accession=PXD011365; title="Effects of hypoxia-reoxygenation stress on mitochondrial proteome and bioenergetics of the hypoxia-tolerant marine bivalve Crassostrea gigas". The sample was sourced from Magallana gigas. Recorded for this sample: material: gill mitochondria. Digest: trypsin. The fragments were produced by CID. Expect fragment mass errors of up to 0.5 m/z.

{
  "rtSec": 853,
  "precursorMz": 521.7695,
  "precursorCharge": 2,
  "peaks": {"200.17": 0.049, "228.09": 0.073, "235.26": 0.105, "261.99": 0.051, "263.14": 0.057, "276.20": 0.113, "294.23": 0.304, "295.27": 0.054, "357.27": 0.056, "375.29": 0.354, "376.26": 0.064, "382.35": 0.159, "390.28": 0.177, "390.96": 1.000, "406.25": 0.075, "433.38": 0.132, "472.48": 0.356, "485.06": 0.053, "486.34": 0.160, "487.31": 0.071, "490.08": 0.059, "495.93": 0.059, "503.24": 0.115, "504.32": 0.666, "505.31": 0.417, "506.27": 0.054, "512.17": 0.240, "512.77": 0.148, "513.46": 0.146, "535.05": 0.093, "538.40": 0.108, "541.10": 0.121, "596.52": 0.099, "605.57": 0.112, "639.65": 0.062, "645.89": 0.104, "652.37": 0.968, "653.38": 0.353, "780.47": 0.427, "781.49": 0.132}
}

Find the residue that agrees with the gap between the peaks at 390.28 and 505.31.
The gap amounts to 115.03; the matching residue is aspartate (D) at residue mass 115.03.

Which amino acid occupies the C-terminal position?
It is arginine (R).

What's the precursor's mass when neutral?
1041.524 Da, from (m/z − 1.00728) × 2.

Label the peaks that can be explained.
a2	235.26
b2	263.14
y2	276.20
y3	390.28
y6++	390.96
y7++	472.48
y4	505.31
y4 M+1	506.27
precursor-H2O++	512.77
b4	538.40
y5	652.37
y6	780.47
y6 M+1	781.49

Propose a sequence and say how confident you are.
1) VYKFDNTR: 99%

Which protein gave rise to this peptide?
EF-hand domain-containing protein (A0A8W8IG65), residues 532 to 539; the same sequence is also encoded elsewhere (other genes: 4).

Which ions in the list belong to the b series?
b2 and b4.

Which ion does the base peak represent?
mz=390.96; ion=y6++; description=the last 6 residues (KFDNTR), charge 2+

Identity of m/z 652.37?
The signal at m/z 652.37 corresponds to y5, namely the last 5 residues (FDNTR), charge 1+.